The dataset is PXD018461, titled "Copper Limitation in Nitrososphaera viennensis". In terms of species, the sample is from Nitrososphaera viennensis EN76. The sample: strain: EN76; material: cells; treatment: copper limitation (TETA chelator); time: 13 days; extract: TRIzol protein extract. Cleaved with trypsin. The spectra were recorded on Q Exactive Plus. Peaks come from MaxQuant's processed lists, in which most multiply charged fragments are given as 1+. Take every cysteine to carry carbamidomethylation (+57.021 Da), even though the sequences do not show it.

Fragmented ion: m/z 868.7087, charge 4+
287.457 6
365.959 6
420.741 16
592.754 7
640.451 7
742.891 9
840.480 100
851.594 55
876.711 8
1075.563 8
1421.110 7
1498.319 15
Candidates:
  LAIDHLIQELHAEHLVDIYSSSFPPQVMIR | 60%
Precursor neutral mass: 3470.806 Da
Annotation: 420.741 [y7²⁺] | 840.480 [y7]